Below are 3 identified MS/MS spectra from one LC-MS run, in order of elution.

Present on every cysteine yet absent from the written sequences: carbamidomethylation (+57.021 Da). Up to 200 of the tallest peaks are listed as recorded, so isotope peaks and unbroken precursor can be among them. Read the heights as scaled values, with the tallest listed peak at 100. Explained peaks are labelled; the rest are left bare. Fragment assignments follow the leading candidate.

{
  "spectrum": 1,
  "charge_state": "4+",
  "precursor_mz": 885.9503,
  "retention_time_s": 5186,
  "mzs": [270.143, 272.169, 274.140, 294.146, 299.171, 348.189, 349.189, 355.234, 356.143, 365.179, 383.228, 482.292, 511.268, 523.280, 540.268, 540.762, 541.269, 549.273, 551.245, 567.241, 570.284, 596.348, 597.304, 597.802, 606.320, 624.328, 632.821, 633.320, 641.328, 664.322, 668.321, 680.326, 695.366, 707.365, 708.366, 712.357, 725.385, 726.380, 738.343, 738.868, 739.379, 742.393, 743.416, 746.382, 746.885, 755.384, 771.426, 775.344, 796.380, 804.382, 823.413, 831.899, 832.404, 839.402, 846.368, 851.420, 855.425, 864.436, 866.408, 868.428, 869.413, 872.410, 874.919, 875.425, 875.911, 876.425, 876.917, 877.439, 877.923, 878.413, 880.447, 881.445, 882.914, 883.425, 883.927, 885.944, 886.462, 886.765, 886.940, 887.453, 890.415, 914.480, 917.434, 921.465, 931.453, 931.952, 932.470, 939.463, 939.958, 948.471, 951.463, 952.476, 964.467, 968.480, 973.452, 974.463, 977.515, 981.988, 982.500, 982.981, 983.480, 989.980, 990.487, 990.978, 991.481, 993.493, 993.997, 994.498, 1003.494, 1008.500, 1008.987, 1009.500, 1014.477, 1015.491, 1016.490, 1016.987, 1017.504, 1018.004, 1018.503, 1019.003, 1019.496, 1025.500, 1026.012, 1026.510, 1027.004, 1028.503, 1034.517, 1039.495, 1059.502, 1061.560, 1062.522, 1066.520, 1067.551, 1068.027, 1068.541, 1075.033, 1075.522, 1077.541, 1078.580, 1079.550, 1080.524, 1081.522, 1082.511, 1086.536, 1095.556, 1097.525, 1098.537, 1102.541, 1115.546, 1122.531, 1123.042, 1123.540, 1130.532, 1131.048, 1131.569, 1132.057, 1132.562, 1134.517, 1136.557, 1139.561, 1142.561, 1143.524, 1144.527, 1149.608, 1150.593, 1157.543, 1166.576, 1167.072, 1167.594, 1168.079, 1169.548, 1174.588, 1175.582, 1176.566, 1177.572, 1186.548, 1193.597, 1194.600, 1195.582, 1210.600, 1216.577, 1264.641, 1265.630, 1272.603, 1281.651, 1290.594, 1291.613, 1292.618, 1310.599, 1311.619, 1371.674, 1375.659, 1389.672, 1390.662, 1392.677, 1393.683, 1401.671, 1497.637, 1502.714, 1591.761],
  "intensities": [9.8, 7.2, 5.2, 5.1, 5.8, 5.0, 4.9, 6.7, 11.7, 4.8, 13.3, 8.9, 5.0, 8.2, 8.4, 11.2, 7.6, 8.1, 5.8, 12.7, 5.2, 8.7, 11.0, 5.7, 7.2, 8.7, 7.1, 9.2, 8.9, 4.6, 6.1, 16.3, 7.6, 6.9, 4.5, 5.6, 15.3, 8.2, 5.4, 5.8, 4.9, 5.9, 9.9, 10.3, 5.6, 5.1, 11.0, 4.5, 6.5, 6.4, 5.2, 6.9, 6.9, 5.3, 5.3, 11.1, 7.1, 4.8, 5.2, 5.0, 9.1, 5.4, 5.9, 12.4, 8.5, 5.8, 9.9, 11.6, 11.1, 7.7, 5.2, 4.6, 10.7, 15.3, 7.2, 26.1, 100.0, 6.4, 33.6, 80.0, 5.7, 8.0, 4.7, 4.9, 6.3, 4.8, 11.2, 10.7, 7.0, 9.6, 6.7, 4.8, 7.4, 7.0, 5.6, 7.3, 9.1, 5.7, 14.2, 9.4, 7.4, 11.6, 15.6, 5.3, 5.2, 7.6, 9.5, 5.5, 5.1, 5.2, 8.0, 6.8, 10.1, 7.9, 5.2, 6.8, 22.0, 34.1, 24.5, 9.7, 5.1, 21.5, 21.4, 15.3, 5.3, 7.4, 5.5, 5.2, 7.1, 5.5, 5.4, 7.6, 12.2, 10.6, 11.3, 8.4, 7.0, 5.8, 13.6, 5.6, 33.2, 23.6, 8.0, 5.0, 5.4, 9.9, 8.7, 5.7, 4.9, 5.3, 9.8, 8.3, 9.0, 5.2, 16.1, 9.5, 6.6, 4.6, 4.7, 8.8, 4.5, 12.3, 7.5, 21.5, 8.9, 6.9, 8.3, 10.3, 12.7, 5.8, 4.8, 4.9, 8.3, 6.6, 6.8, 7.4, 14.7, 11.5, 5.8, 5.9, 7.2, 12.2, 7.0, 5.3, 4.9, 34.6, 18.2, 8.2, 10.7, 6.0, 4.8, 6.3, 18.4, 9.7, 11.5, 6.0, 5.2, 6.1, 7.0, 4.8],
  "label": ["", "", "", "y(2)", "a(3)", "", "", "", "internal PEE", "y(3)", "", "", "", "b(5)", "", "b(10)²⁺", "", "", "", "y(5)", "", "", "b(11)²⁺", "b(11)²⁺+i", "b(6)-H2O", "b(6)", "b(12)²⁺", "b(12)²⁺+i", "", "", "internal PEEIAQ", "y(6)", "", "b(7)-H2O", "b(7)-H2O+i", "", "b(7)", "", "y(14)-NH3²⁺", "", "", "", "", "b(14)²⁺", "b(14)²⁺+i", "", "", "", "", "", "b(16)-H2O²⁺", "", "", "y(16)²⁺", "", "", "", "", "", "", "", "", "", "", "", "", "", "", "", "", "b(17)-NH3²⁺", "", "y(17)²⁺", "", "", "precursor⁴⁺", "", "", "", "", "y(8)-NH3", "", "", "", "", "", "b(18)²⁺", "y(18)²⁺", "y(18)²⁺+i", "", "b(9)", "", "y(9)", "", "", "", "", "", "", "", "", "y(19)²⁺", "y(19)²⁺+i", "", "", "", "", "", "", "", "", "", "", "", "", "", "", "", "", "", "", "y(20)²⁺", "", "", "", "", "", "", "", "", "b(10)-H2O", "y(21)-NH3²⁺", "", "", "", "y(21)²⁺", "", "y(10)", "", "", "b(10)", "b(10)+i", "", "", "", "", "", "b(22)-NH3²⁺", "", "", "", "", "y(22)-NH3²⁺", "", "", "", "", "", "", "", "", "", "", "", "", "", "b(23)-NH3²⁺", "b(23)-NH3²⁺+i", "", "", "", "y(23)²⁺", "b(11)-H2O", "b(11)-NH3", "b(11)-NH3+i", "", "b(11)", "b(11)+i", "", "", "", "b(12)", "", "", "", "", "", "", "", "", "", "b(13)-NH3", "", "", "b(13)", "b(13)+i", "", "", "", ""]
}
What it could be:
* [-17.0265]-QSKPVTTPEEIAQVATISANGDKDIGNIISDAM[+15.9949]K: probable, 90%
Chemical formula: C150H250N40O56S
Matched intensity: 28%
Species: Mus musculus
Residues the ladder does not order: Q1-V5, P8-E9, A19-D24, G26-I28, S30-D31, M33-K34

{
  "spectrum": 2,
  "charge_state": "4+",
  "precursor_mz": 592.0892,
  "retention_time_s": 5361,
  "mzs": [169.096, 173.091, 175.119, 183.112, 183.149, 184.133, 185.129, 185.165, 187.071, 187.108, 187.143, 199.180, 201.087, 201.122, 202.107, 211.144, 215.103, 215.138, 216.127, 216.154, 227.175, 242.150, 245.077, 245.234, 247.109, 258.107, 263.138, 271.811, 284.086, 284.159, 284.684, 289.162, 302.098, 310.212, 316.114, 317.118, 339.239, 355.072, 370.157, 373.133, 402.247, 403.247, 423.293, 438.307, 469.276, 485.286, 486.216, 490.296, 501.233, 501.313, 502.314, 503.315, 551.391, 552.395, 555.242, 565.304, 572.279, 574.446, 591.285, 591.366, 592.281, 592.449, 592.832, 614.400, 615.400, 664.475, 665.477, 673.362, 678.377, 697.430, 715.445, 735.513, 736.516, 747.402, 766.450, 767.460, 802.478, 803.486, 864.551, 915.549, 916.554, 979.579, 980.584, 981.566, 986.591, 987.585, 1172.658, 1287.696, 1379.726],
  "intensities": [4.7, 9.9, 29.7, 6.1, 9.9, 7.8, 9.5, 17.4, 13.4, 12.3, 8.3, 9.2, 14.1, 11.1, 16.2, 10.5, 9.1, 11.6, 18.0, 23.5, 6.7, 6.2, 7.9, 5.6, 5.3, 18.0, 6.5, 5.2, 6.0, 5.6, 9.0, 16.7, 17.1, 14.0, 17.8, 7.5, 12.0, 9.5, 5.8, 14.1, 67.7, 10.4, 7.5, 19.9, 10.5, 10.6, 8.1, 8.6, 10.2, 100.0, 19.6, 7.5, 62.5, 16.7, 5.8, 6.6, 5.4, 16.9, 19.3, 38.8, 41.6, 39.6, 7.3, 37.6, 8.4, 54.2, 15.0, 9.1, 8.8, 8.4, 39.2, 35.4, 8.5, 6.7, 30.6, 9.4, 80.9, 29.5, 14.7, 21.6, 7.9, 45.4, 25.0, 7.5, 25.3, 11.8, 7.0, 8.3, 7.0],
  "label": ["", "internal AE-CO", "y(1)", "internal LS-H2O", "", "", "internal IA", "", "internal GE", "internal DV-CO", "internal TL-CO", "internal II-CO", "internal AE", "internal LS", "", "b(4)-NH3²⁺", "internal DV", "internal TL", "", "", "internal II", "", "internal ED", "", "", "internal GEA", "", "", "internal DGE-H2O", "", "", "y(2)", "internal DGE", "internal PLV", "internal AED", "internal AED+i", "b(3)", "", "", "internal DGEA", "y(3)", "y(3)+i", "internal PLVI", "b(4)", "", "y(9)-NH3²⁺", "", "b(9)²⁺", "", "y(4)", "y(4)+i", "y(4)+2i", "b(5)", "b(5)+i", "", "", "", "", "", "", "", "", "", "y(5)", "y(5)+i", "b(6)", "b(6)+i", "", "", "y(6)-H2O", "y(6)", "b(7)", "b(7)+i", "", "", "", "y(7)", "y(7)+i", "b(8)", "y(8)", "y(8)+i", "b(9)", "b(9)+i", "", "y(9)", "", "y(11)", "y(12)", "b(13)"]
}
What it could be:
* KPLVIIAEDVDGEALSTLVLNR: confident, 99%
Chemical formula: C105H181N27O34
Matched intensity: 71%
Species: Mus musculus
Residues the ladder does not order: K1-L3, G12-E13

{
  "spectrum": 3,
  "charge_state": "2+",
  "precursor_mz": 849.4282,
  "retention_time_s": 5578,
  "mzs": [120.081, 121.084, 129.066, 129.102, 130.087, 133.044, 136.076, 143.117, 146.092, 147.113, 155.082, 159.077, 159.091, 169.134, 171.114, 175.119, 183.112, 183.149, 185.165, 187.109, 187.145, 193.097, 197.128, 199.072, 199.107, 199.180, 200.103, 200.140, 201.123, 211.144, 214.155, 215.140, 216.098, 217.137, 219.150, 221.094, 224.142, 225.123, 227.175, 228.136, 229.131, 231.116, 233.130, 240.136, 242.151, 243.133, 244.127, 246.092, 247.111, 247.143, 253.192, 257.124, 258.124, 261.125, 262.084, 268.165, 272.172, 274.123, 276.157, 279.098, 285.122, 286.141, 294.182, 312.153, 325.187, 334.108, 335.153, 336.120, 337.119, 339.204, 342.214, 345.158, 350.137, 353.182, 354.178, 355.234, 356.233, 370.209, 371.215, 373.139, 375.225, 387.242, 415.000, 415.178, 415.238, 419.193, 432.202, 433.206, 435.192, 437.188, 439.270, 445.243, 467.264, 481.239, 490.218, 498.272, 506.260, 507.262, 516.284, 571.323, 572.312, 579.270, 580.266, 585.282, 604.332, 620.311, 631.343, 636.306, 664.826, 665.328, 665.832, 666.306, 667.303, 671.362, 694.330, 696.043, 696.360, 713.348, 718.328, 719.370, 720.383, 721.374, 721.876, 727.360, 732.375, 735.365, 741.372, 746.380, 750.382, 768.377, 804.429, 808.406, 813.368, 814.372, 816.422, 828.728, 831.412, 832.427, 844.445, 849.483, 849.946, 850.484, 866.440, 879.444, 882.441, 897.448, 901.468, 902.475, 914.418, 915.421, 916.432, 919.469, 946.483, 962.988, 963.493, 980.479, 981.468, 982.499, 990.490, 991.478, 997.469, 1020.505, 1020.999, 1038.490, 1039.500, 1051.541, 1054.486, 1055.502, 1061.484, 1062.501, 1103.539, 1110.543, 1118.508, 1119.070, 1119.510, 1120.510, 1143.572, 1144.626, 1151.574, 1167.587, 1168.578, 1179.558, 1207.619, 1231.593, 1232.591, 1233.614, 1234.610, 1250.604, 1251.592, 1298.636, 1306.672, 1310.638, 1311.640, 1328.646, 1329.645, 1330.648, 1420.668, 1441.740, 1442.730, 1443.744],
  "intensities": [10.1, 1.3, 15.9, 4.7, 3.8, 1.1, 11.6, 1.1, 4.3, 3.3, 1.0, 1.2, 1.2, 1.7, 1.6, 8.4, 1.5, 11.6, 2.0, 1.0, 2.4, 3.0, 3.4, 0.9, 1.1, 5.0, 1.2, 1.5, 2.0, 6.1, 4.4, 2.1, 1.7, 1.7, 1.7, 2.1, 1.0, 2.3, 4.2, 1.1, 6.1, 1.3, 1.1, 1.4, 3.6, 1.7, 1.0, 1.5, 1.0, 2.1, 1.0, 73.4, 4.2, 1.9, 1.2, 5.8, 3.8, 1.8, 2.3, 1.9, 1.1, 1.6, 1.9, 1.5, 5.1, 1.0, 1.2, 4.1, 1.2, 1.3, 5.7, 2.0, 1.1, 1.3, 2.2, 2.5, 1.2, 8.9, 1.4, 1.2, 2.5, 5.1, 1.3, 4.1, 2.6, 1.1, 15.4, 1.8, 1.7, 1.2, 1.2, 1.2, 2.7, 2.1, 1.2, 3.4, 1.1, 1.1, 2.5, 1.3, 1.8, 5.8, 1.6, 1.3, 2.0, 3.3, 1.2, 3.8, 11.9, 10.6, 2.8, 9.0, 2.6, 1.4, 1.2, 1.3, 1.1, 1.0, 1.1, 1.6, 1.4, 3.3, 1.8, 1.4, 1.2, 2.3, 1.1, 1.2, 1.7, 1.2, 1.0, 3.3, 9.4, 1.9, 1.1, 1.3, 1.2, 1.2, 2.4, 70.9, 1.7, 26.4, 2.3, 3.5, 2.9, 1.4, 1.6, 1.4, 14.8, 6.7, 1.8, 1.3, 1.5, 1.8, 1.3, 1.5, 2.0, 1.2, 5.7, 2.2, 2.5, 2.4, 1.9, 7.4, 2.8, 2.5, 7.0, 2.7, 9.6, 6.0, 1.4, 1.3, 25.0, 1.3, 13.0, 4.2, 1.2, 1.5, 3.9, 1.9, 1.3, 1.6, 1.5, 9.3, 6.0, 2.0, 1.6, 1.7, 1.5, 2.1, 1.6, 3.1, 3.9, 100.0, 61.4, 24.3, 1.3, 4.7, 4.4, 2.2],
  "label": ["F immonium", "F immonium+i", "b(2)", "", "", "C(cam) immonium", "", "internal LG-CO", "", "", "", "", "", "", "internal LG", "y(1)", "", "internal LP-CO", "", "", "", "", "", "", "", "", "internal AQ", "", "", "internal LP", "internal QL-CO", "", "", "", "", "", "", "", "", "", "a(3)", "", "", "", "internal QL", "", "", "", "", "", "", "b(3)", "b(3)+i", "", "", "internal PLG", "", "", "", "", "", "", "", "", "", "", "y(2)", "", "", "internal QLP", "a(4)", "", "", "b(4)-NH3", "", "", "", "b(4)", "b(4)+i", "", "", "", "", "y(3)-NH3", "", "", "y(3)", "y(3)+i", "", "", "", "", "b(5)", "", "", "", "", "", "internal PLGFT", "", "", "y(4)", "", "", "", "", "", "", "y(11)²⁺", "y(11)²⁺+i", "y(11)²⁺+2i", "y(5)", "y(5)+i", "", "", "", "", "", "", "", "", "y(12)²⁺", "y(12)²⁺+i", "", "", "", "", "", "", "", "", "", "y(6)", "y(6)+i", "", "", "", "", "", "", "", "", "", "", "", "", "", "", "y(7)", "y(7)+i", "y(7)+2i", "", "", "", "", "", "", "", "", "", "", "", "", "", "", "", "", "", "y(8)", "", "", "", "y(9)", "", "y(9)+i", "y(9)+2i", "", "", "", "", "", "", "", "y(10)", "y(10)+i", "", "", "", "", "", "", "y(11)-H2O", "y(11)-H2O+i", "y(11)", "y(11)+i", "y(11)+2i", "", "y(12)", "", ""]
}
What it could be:
* GAQLPLGFTFSFPCR: confident, 99%
Chemical formula: C79H116N20O20S
Matched intensity: 58%
Species: Mus musculus
Residues the ladder does not order: G1-A2
Apparently also in the isolation window: ILQSSSEVGYDAM[+15.9949]LGDFVNMVEK (3+), giving y(1) 147.113, b(2) 227.175, y(2) 276.157, b(3) 355.234, y(3) 375.225, y(5) 620.311, b(8) 844.445, y(7) 866.440, b(9) 901.468, y(8) 981.468, y(9) 1038.490, y(10) 1151.574, b(11) 1179.558

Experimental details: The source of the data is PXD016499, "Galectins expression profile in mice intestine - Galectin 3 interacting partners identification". Species sampled: Mus musculus. The protease here was trypsin. These are HCD spectra.